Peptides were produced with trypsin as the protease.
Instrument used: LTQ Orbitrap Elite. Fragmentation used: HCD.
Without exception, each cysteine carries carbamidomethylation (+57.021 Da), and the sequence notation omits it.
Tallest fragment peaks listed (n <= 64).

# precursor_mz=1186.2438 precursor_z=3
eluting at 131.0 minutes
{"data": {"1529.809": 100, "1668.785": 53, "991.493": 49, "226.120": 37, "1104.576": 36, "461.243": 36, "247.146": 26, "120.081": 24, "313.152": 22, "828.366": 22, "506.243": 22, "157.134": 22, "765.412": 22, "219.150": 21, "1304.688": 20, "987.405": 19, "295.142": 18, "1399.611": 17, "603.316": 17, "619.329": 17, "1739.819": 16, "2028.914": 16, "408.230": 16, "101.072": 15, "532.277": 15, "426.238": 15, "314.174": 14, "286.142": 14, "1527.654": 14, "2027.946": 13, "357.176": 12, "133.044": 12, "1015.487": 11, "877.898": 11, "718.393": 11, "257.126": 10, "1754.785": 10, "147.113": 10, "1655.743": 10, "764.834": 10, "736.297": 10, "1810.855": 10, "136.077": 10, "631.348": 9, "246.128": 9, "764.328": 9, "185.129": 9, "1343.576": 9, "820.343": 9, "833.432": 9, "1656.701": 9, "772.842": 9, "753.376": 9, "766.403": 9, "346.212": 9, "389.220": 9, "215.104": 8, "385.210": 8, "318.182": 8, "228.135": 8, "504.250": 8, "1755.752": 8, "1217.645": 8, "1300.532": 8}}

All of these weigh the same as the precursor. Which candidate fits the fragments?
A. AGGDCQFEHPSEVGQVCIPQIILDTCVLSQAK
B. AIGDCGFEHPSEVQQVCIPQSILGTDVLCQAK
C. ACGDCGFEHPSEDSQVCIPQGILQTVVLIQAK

B fits best.

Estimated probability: 0.99
Peak assignments: 101.07 (imm(Q)), 120.08 (imm(F)), 133.04 (imm(C(cam))), 147.11 (y1), 157.13 (a2), 185.13 (b2), 215.10 (internal DV), 226.12 (internal PQ), 228.14 (internal VQ), 257.13 (internal QQ), 286.14 (internal IGD), 295.14 (internal PQS-H2O), 313.15 (internal PQS), 346.21 (y3), 357.18 (b4), 426.24 (internal IPQS), 506.24 (y4), 619.33 (y5), 718.39 (y6), 764.33 (b14(2+)), 764.83 (b14(2+) M+1), 765.41 (y14(2+)), 828.37 (b15(2+)), 833.43 (y7), 877.90 (b16(2+)), 987.41 (b9), 991.49 (y9), 1104.58 (y10), 1217.65 (y11), 1300.53 (b12), 1304.69 (y12), 1399.61 (b13), 1527.65 (b14), 1529.81 (y14), 1655.74 (b15), 1754.79 (b16)
Likely also present: FVVDVAAPVENDVFDQESYVK, 2+, precursor 1185.59. Ions: 247.15 (b2), 461.24 (b4), 631.35 (b6), 753.38 (y6), 1668.79 (y14), 1739.82 (y15), 1810.86 (y16)